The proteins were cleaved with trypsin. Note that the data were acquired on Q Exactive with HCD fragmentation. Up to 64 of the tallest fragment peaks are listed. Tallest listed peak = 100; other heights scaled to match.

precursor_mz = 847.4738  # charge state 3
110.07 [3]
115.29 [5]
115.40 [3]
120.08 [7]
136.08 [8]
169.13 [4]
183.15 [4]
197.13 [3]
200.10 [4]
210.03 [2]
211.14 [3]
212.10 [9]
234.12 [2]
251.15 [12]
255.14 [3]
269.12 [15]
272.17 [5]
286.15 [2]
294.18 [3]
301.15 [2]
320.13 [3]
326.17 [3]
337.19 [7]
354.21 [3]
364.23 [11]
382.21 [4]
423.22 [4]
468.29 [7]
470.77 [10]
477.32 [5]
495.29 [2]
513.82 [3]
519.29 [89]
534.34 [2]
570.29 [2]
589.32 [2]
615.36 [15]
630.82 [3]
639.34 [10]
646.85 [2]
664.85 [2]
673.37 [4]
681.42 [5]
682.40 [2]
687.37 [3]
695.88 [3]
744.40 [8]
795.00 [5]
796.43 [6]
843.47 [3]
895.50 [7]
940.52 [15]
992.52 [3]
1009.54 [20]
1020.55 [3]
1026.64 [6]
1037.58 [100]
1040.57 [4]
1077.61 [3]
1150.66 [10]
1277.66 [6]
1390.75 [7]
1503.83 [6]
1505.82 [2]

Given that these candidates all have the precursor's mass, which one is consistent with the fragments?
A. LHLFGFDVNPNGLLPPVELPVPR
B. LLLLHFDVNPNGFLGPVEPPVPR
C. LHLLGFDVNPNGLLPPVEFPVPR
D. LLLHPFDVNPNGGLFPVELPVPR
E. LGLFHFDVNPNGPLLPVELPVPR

C
b and y ions that find a matching peak: 4 for A, 2 for B, 22 for C, 4 for D and 2 for E.

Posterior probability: 99%
Peak annotations: 110.07 is imm H, 120.08 is imm F, 169.13 is int. PV-CO, 183.15 is int. LP-CO, 197.13 is int. PV, 211.14 is int. LP, 212.10 is int. NP, 251.15 is b2, 255.14 is y2-NH3, 269.12 is int. PNG, 272.17 is y2, 294.18 is int. PPV, 320.13 is int. GFD, 326.17 is int. PVE, 354.21 is y3-NH3, 364.23 is b3, 382.21 is int. PNGL, 423.22 is int. PPVE, 468.29 is y4, 470.77 is y8++, 477.32 is b4, 495.29 is int. PNGLL, 519.29 is y9++, 534.34 is b5, 615.36 is y5, 630.82 is b12-NH3++, 639.34 is b12++, 687.37 is b13-NH3++, 695.88 is b13++, 744.40 is y6, 796.43 is b7, 843.47 is y7, 895.50 is b8, 940.52 is y8, 992.52 is b9-NH3, 1009.54 is b9, 1020.55 is y9-NH3, 1037.58 is y9, 1150.66 is y10, 1277.66 is b12, 1390.75 is b13, 1503.83 is b14